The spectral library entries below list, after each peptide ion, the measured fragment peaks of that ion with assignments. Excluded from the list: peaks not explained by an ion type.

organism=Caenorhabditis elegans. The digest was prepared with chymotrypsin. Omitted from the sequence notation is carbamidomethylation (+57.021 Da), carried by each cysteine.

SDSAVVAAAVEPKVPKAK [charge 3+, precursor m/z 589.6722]
143.0816	6	internal-AA
143.1179	10	internal-AV-CO
147.1129	6	y1
159.0765	8	internal-SA
171.1131	25	internal-AV
175.0716	19	a2
203.0666	44	b2
214.1190	16	internal-AAA
218.1505	15	y2
226.1555	24	internal-PK
240.1349	7	internal-SAV-H2O
242.1505	25	internal-VAA
256.0932	8	internal-DSA-H2O
258.1455	17	internal-SAV
270.1821	14	internal-AVV
272.0883	47	b3-H2O
274.1036	6	internal-DSA
290.0992	23	b3
313.1881	28	internal-VAAA
325.2248	7	internal-PKV
341.2195	9	internal-AVVA
343.1260	40	b4-H2O
361.1367	16	b4
371.1938	7	internal-AAVE
432.2102	6	a5
442.1951	7	b5-H2O
443.2997	73	y4
454.2679	5	internal-VEPK
460.2059	8	b5
542.3686	11	y5
621.4112	6	internal-PKVPKA
767.5179	100	y7
878.5495	23	y8-H2O
896.5605	31	y8
995.6283	33	y9
1066.6665	36	y10
1137.7046	42	y11
1190.7334	6	y12-H2O
1208.7421	52	y12
1307.8105	40	y13
1406.8804	12	y14
ID confidence: firm, 99%

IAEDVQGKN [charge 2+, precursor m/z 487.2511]
101.0712	5	Imm-Q
102.0553	3	Imm-E
133.0611	11	y1
157.1339	100	a2
173.0925	9	internal-AE-CO
185.1289	77	b2
186.0879	6	internal-QG
201.0875	17	internal-AE
215.1031	11	internal-DV
227.0668	6	internal-ED-H2O
228.1349	18	internal-VQ
244.1300	5	y2-NH3
245.0774	25	internal-ED
261.1563	28	y2
285.1565	4	internal-VQG
298.1043	2	internal-AED-H2O
301.1513	6	y3-NH3
314.1829	25	internal-QGK
316.1146	51	internal-AED
318.1779	78	y3
343.1621	16	internal-DVQ
400.1839	7	internal-DVQG
413.2517	5	internal-VQGK
415.1834	23	internal-AEDV
428.2260	20	y4-H2O
429.2086	36	y4-NH3
446.2367	35	y4
472.2051	7	internal-EDVQ
528.2773	6	y5-NH3
545.3055	22	y5
643.3071	5	y6-NH3
660.3325	20	y6
771.3654	8	y7-H2O
789.3752	26	y7
843.3877	7	y8-NH3
860.4114	34	y8
ID confidence: firm, 99%